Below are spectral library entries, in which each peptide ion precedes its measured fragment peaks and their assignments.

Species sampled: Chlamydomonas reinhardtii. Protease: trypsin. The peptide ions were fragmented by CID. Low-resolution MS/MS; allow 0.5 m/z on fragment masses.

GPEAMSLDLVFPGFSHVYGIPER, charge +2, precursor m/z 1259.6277
401.2  0.05 [y3]
734.5  0.08 [y6]
801.4  0.04 [b8]
833.5  0.04 [y7]
846.5  0.03
896.5  0.05 [b9-H2O]
914.4  0.05 [b9]
945.6  0.03
970.5  0.05 [y8]
995.5  0.06 [b10-H2O]
1013.5  0.13 [b10]
1057.6  0.08 [y9]
1142.6  0.08 [b11-H2O]
1154.9  0.03
1160.7  0.12 [b11]
1161.6  0.04 [b11 isotope]
1182.9  0.04 [y21^2]
1199.6  0.03
1204.8  0.04 [y10]
1210.4  0.03
1214.7  0.03
1217.6  0.03
1222.9  0.03
1226.7  0.03
1227.8  0.03
1232.7  0.03
1241.1  0.10
1242.2  0.06
1296.3  0.03
1336.9  0.03
1340.8  0.03 [y12-H2O]
1358.7  1.00 [y12]
1359.7  0.37 [y12 isotope]
1360.7  0.04
1390.9  0.04
1391.7  0.03
1434.2  0.03
1488.0  0.03
1498.8  0.05
1505.8  0.85 [y13]
1506.8  0.32 [y13 isotope]
1534.8  0.04
1604.8  0.26 [y14]
1605.8  0.11 [y14 isotope]
1648.9  0.05
1649.8  0.07
1650.8  0.04
1685.9  0.05 [b16]
1718.0  0.18 [y15]
1719.0  0.09 [y15 isotope]
1747.9  0.05
1748.9  0.07
1749.8  0.04
1784.9  0.09 [b17]
1786.0  0.04 [b17 isotope]
1832.9  0.12 [y16]
1833.9  0.05 [y16 isotope]
1846.8  0.03
1847.9  0.06
1848.9  0.04
1946.1  0.04 [y17]
1947.1  0.05 [y17 isotope]
1948.1  0.05
1949.0  0.03
Probability correct: 0.99